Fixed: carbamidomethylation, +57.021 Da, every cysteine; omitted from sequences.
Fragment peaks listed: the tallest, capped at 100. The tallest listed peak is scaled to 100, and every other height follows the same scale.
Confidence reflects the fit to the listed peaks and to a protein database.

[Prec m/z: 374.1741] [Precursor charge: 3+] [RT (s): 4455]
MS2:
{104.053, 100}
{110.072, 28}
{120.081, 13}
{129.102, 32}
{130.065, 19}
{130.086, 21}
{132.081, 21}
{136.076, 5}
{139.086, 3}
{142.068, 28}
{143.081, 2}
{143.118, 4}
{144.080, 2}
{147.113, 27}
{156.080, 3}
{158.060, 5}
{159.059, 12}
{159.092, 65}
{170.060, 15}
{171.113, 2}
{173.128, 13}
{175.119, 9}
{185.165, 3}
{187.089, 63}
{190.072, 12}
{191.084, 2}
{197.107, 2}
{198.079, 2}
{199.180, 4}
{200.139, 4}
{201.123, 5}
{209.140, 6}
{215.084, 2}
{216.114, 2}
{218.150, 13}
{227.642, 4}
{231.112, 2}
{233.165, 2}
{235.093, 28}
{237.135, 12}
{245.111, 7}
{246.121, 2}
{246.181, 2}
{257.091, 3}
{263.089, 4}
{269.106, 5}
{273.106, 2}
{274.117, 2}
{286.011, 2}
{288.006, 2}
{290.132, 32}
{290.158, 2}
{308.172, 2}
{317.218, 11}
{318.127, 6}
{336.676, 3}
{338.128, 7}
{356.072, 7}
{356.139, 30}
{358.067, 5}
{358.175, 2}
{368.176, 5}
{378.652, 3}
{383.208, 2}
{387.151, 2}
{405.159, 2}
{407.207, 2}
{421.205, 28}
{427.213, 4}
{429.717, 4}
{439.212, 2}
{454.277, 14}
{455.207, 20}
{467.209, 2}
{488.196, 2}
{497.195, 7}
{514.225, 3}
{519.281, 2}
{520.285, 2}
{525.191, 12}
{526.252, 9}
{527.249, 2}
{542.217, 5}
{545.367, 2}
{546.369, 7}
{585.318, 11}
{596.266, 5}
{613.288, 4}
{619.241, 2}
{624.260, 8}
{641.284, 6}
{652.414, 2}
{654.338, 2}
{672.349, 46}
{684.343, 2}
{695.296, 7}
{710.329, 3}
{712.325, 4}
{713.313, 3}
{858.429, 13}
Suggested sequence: MMWSMHVAK
Conf.: near certain, 99%
Chemical formula: C49H77N13O11S3 | Mass error: -2.0 ppm | Matched intensity: 61% | Cleavages seen: 7 of 8 | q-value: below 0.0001 | From protein: Nebulin (Neb, A0A571BF58) | Species: Mus musculus | Neutral mass: 1119.500 Da | Residues whose order the peaks leave open: none
Matched peaks: 104.053 = immonium M, 110.072 = immonium H, 129.102 = y1-H2O+, 130.086 = y1-NH3+, 143.118 = internal VA-CO, 147.113 = y1+, 159.092 = immonium W, 171.113 = internal VA, 200.139 = y2-H2O+, 201.123 = y2-NH3+, 209.140 = internal HV-CO, 218.150 = y2+, 227.642 = y4++, 235.093 = a2+, 237.135 = internal HV, 263.089 = b2+, 269.106 = internal MH, 274.117 = internal WS, 290.132 = internal MW-CO, 308.172 = internal HVA, 317.218 = y3+, 318.127 = internal MW, 336.676 = y6++, 338.128 = internal SMH-H2O, 356.139 = internal SMH, 368.176 = internal MHV, 387.151 = internal MWS-H2O, 405.159 = internal MWS, 421.205 = y7-NH3++, 429.717 = y7++, 439.212 = internal MHVA, 454.277 = y4+, 455.207 = internal SMHV, 542.217 = internal WSMH, 585.318 = y5+, 654.338 = y6-H2O+, 672.349 = y6+, 858.429 = y7+

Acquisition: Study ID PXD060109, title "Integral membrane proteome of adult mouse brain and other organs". The sample analysed here came from Mus musculus. Recorded for this sample: genotype: wild type; material: skeletal muscle; extract: integral membrane fraction (carbonate-extracted); time: adult. Digestion enzyme: trypsin.